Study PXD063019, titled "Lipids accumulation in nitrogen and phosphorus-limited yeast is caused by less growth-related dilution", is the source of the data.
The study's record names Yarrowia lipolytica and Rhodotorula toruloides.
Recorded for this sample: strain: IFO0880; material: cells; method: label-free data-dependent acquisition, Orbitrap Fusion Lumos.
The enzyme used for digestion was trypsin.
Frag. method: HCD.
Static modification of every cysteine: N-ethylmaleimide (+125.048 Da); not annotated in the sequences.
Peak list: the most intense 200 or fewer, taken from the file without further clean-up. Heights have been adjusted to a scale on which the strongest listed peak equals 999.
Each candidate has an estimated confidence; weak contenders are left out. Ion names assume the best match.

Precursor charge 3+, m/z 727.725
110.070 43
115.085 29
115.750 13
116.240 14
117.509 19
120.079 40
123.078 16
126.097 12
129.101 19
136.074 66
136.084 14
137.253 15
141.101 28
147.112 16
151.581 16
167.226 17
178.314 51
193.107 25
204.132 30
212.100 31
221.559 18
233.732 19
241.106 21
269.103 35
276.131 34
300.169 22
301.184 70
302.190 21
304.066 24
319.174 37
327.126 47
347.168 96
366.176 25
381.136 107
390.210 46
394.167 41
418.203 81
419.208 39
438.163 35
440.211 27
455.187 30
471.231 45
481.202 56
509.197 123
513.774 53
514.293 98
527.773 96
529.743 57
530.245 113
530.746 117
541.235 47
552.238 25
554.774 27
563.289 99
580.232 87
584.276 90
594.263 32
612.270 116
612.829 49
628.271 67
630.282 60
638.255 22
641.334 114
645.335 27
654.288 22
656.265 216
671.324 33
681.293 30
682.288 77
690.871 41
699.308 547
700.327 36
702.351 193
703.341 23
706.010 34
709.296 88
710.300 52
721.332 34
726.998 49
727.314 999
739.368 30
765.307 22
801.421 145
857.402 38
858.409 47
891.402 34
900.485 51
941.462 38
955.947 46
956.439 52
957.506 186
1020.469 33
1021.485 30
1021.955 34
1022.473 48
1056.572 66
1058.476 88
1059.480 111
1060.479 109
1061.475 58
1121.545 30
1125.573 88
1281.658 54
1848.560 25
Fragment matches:
147.11	y1+
204.13	y2+
514.29	y5+
645.34	y6+
702.35	y7+
801.42	y8+
900.49	y9+
957.51	y10+
1056.57	y11+
941.46	b9+
471.23	b9++
527.77	b10++
1125.57	b11+
563.29	b11++
612.83	b12++
1281.66	b13+
641.33	b13++
690.87	b14++
129.10	y1-H2O+
554.77	b11-NH3++
Plausible peptides: {"AMLGRPSNNLAVGVVGMPNVGK": "high"}
Mods: none
Calculated mass: 2180.1558 Da
Observed mass: 2180.153 Da
Order taken from the database: A1-N9, P18-V20
Probable co-eluting peptide: AGAFAPNDIYVPAGNTGMEPGK [z=3] - y3+ 301.18, b4+ 347.17, b5+ 418.20, b9+ 857.40, b10+ 1020.47, y11+ 1058.48